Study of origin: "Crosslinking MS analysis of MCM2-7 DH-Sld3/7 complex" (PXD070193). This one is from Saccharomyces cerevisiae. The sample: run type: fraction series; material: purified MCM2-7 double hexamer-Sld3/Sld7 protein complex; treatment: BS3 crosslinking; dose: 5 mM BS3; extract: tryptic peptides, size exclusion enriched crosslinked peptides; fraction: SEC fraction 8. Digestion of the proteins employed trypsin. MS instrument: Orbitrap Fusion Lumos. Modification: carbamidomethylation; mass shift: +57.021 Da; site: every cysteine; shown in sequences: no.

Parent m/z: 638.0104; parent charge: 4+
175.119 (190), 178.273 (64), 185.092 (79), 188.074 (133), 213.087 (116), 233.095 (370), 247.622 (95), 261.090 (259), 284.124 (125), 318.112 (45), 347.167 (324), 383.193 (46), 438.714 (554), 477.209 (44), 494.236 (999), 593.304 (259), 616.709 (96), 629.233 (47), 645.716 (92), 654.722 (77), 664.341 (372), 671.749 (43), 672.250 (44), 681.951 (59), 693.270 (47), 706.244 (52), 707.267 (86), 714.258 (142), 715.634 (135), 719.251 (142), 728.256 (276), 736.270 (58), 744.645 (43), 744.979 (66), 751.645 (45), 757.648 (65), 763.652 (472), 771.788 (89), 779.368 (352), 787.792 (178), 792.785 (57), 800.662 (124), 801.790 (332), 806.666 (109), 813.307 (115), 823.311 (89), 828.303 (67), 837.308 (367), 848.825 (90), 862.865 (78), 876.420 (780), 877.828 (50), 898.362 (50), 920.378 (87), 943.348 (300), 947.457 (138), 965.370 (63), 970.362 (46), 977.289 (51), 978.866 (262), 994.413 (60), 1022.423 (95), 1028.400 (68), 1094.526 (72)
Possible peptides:
1. MEGSTGFDGDATTFFAPDAVFGDR with a calcium ion in place of two protons (+37.947 Da); the site is not settled (prob. 0.90)
Precursor neutral mass: 2548.012 Da
What each peak is: 175.12 is y1 | 185.09 is internal PD-CO | 213.09 is internal PD | 233.10 is a2 | 247.62 is y4++ | 261.09 is b2 | 284.12 is internal APD | 318.11 is b3 | 347.17 is y3 | 383.19 is internal PDAV | 438.71 is y8++ | 477.21 is y4-NH3 | 494.24 is y4 | 593.30 is y5 | 664.34 is y6 | 779.37 is y7 | 862.87 is y16++ | 876.42 is y8 | 920.38 is y17++ | 947.46 is y9 | 1022.42 is y19++ | 1094.53 is y10